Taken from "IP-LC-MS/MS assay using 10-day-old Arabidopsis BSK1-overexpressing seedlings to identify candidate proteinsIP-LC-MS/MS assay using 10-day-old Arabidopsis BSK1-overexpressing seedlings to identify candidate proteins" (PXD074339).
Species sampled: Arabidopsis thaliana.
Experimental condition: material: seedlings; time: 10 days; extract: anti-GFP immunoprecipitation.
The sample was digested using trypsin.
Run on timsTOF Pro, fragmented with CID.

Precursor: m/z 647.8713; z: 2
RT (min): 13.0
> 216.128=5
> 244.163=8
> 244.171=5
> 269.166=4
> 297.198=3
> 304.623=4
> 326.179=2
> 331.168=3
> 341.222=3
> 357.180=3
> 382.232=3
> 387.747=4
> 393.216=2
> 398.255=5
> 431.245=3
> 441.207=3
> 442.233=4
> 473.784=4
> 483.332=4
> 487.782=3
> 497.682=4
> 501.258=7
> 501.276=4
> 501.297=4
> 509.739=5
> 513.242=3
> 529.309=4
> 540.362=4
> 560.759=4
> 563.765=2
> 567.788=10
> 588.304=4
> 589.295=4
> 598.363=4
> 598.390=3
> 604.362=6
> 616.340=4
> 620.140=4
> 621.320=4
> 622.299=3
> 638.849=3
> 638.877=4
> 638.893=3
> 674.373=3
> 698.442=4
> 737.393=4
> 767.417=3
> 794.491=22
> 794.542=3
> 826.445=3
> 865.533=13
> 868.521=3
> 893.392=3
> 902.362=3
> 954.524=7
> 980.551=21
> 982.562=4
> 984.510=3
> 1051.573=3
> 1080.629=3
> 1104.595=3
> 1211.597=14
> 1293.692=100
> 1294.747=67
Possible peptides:
1. SKVDAPVEKPPK: 99%
Mods: none
Molecular formula: C58H99N15O18
Error: -0.9 ppm
Backbone bonds with an ion: 8 of 11
Measured neutral mass: 1293.728 Da
Stretches of unproven order: K2-V3, P6-V7, P11-K12
Annotation:
> 216.128=5 [none]
> 244.163=8 [y2]
> 244.171=5 [none]
> 269.166=4 [none]
> 297.198=3 [b3-H2O]
> 304.623=4 [none]
> 326.179=2 [none]
> 331.168=3 [none]
> 341.222=3 [y3]
> 357.180=3 [none]
> 382.232=3 [none]
> 387.747=4 [none]
> 393.216=2 [none]
> 398.255=5 [none]
> 431.245=3 [none]
> 441.207=3 [none]
> 442.233=4 [none]
> 473.784=4 [none]
> 483.332=4 [none]
> 487.782=3 [none]
> 497.682=4 [none]
> 501.258=7 [b5]
> 501.276=4 [none]
> 501.297=4 [none]
> 509.739=5 [none]
> 513.242=3 [none]
> 529.309=4 [none]
> 540.362=4 [none]
> 560.759=4 [none]
> 563.765=2 [none]
> 567.788=10 [none]
> 588.304=4 [none]
> 589.295=4 [none]
> 598.363=4 [y5]
> 598.390=3 [none]
> 604.362=6 [y11^2]
> 616.340=4 [none]
> 620.140=4 [none]
> 621.320=4 [none]
> 622.299=3 [none]
> 638.849=3 [none]
> 638.877=4 [p-H2O^2]
> 638.893=3 [none]
> 674.373=3 [none]
> 698.442=4 [none]
> 737.393=4 [none]
> 767.417=3 [none]
> 794.491=22 [y7]
> 794.542=3 [none]
> 826.445=3 [b8]
> 865.533=13 [y8]
> 868.521=3 [none]
> 893.392=3 [none]
> 902.362=3 [none]
> 954.524=7 [b9]
> 980.551=21 [y9]
> 982.562=4 [none]
> 984.510=3 [none]
> 1051.573=3 [b10]
> 1080.629=3 [none]
> 1104.595=3 [none]
> 1211.597=14 [none]
> 1293.692=100 [none]
> 1294.747=67 [p]